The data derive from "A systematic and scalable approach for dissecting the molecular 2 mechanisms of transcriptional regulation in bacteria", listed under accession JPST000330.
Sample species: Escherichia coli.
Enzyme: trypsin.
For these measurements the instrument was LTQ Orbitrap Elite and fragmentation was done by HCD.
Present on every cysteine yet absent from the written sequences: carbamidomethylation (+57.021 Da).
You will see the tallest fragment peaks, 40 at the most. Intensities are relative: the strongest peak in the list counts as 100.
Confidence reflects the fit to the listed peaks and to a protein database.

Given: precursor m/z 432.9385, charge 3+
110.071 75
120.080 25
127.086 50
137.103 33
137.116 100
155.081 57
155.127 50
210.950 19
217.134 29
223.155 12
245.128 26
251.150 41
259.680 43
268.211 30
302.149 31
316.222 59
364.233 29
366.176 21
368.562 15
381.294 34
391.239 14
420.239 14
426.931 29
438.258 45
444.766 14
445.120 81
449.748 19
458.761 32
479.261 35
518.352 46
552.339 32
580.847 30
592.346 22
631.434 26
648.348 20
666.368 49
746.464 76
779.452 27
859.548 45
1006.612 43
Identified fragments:
110.071 → imm(H)
120.080 → imm(F)
127.086 → int GP-28
137.116 → y(1)-18
155.081 → int GP
155.127 → y(1)
217.134 → int PF-28
223.155 → int LH-28
245.128 → int PF
251.150 → int LH
259.680 → y(4)(2+)
268.211 → y(2)
302.149 → int GPF
316.222 → y(5)(2+)
364.233 → int LHL
366.176 → int DLH
368.562 → y(9)(3+)
381.294 → y(3)
426.931 → precursor-18(3+)
438.258 → b(4)
458.761 → b(8)(2+)
479.261 → int IDLH
518.352 → y(4)
552.339 → y(9)(2+)
580.847 → y(10)(2+)
631.434 → y(5)
666.368 → b(6)
746.464 → y(6)
779.452 → b(7)
859.548 → y(7)
1006.612 → y(8)
Putative peptide: K[+8.0142]GPFIDLHLLK[+8.0142] - very high, 99%
Precursor error: +0.0 ppm | Intensity explained: 84% | Bonds covered: 10 of 10 | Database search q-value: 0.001 | From protein: Small ribosomal subunit protein uS19 (rpsS, P0A7U5) | Organism: Escherichia coli | Observed mass: 1295.794 Da | Order not shown by the fragments: none